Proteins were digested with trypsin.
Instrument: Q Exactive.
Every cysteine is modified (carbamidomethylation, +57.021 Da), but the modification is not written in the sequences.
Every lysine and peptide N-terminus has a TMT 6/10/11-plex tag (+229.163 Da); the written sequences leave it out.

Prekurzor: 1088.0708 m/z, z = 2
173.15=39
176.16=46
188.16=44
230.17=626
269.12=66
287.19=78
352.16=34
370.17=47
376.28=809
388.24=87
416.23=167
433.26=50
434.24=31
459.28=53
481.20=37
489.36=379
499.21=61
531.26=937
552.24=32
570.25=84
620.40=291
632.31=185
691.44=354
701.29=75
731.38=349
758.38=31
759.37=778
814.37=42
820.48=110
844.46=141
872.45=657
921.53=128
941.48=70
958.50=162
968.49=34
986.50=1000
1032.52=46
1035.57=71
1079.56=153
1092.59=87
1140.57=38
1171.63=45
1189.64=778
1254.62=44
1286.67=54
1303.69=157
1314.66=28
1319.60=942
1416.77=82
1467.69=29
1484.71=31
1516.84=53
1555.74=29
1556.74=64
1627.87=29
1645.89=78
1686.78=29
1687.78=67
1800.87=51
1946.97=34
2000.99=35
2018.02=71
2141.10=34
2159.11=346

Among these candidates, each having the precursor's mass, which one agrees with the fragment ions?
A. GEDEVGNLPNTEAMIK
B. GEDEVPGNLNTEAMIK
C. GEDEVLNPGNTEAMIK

It is C, GEDEVLNPGNTEAMIK. b and y ions matched in the spectrum: 17 for A, 17 for B and 22 for C.

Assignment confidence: almost certain, 99%
What each peak is:
ion	m/z
b7	986.50
b3	531.26
y1	376.28
b5	759.37
y9	1189.64
b6	872.45
whole tag	230.17
y2	489.36
y4	691.44
a5	731.38
y3	620.40
b2	416.23
a7	958.50
y10	1303.69
p-17^2+	1079.56
a6	844.46
y6	921.53
y5	820.48
y8	1092.59
a2	388.24
int(PGNTEA)	570.25
y11	1416.77
b1	287.19
y7	1035.57
int(NPG)	269.12
int(PGNTE)	499.21
y10-17	1286.67
int(PGNT)	370.17
y9-18	1171.63
b10	1254.62
b9	1140.57
b7-18	968.49
b12	1484.71
b14	1686.78
b12-17	1467.69
b13	1555.74